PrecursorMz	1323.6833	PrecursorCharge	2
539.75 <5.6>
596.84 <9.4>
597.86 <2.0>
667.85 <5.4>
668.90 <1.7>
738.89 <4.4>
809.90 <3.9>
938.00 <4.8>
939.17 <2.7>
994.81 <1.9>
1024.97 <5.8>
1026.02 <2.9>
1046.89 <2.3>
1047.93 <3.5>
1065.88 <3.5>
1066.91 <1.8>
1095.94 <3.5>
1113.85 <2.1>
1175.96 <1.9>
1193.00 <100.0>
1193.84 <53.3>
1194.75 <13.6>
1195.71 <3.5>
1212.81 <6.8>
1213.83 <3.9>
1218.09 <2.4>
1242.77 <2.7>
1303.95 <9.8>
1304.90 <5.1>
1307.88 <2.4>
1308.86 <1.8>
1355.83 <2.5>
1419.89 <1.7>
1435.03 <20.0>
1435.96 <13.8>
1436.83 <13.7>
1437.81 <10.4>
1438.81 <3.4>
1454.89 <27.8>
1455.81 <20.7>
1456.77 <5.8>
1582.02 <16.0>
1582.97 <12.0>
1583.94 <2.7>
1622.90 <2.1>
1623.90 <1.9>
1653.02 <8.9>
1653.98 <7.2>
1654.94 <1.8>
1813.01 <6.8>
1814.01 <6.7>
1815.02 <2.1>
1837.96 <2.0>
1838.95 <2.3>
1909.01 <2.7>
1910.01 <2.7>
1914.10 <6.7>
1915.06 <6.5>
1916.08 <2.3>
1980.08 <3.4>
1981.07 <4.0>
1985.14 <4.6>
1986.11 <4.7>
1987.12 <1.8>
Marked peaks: 596.84: y6, 597.86: y6 M+1, 667.85: y7, 668.90: y7 M+1, 738.89: y8, 809.90: y9, 938.00: y11, 939.17: y11 M+1, 994.81: b9, 1024.97: y12, 1026.02: y12 M+1, 1095.94: y13, 1193.00: y14, 1193.84: y14 M+1, 1212.81: b11, 1213.83: b11 M+1, 1218.09: y25++, 1303.95: y15-H2O, 1307.88: b12-H2O, 1435.03: y16, 1435.96: y16 M+1, 1454.89: b13, 1455.81: b13 M+1, 1582.02: y17, 1582.97: y17 M+1, 1622.90: b15, 1623.90: b15 M+1, 1653.02: y18, 1653.98: y18 M+1, 1813.01: y19, 1814.01: y19 M+1, 1837.96: b18, 1838.95: b18 M+1, 1909.01: b19, 1910.01: b19 M+1, 1914.10: y20, 1915.06: y20 M+1, 1980.08: b20, 1981.07: b20 M+1, 1985.14: y21, 1986.11: y21 M+1
Best hit: LVTGQYATC[Carbamidomethyl]AFLEPASGAAAAGPPVVK, 99%
Modified residues: carbamidomethylation on C9; Formula: C119H188N30O36S; Precursor mass error: -0.1 ppm; Intensity explained: 81%; Bonds covered: 15 of 26; From protein: Regulator of chromosome condensation (CHLRE_08g370900v5, A0A2K3DH76); Location: 421-447; Organism: Chlamydomonas reinhardtii

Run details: The analysed material came from Chlamydomonas reinhardtii. Sample conditions: run type: fraction series; material: whole cells; fraction: 50. The proteins were cleaved with trypsin. Peptide fragmentation: CID. Fragment tolerance: 0.5 m/z.